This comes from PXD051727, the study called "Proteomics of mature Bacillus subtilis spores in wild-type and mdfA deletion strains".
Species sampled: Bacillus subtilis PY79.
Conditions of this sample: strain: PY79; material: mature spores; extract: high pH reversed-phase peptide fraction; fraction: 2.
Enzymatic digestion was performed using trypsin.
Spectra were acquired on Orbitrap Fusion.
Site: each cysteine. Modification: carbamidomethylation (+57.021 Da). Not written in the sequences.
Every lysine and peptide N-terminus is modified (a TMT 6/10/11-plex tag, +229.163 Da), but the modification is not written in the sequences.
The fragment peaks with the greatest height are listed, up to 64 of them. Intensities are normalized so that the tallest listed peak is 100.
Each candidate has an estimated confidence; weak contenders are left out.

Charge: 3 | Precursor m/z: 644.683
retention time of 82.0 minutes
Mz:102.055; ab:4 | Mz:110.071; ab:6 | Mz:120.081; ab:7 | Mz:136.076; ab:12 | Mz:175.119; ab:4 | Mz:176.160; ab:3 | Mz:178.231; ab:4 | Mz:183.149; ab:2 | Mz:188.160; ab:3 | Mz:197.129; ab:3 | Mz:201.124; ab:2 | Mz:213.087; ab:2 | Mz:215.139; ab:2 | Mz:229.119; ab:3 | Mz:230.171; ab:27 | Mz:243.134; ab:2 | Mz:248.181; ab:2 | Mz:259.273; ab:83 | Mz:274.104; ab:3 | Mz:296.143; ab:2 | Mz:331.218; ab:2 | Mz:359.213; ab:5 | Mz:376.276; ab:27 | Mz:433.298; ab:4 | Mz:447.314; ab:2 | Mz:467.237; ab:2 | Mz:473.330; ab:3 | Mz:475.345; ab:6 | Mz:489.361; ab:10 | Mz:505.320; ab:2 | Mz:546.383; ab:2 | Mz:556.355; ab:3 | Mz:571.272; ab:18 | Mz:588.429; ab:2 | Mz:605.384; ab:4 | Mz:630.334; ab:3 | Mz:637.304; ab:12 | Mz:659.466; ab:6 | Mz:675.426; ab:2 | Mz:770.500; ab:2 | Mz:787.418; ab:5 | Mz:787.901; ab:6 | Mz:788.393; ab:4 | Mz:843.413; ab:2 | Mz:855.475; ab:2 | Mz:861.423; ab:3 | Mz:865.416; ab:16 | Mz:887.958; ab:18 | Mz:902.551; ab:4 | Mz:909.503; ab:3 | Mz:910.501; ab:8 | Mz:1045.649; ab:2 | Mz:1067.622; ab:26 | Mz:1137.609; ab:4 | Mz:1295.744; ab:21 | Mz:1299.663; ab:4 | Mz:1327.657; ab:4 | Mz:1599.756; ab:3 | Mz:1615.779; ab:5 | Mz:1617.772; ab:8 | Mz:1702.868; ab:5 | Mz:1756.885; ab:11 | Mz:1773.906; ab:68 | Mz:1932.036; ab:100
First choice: EYDIDIVVEATGK with a sodium ion in place of a proton (+21.982 Da); the site is not settled
P(correct): 0.90
Competing matches: none in contention
Protein match: Glyceraldehyde-3-phosphate dehydrogenase 2 (gapB, O34425)
Location: 87-99
Fragment annotation: 376.276 -> y1 | 433.298 -> y2 | 605.384 -> y4 | 855.475 -> y6 | 1067.622 -> y8 | 1295.744 -> y10 | 787.418 -> y12^2 | 359.213 -> b1 | 637.304 -> b3 | 865.416 -> b5 | 1327.657 -> b9 | 331.218 -> a1 | 1299.663 -> a9 | 1932.036 -> p | 102.055 -> imm(E) | 136.076 -> imm(Y) | 230.171 -> tag ion